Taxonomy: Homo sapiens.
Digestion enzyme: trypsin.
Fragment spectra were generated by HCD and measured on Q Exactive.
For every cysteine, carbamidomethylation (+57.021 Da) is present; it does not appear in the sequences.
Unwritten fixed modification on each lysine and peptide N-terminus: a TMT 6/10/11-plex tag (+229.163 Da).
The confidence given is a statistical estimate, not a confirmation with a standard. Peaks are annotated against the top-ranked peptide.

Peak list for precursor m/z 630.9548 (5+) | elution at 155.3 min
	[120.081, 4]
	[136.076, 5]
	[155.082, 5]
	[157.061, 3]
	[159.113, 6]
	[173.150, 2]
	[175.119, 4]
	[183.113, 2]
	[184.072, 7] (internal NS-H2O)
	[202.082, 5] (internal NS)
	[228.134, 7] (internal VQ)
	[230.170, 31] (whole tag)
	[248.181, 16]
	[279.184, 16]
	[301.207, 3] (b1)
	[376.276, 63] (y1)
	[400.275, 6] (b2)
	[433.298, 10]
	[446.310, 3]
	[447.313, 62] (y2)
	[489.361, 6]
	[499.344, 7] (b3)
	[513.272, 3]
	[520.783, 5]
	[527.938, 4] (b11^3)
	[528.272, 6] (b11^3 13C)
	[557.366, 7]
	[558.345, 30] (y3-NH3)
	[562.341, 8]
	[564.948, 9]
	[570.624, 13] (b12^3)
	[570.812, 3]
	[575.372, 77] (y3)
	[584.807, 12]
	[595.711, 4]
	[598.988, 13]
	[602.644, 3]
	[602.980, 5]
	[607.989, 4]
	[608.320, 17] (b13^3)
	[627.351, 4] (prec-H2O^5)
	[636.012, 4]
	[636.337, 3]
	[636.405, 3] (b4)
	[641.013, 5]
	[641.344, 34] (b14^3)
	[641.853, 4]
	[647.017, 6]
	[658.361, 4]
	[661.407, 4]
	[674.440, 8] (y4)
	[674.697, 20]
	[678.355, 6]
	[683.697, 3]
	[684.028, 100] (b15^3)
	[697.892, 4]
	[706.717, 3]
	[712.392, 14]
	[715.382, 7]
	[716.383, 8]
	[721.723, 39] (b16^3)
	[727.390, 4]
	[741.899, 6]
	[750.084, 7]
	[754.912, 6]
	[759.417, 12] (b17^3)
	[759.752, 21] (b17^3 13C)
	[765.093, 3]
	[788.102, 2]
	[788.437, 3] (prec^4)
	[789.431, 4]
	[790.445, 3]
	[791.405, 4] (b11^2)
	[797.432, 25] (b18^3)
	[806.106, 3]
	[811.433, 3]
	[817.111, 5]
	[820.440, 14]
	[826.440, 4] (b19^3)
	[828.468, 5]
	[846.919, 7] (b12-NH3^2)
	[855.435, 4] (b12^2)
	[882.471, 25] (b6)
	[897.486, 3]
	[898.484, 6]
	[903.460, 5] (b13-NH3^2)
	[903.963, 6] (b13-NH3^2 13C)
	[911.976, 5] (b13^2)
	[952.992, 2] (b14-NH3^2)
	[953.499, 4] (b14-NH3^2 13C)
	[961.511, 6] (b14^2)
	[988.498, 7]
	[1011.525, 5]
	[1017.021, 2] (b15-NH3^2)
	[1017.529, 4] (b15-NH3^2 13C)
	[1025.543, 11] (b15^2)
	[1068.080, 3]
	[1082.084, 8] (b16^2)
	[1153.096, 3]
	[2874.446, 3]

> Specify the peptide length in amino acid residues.
It has 23 residues.

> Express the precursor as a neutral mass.
From (m/z − 1.00728) × 5 we get 3149.738 Da.

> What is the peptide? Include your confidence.
1. AVVHMDERREEQIVQLLNSVQAK 99%
Looks chimeric with: EIADGLCLEVEGK [z=3] - y2 = 433.30; y3 = 562.34; b4 = 658.36; y4 = 661.41; b5 = 715.38; b6 = 828.47; b7 = 988.50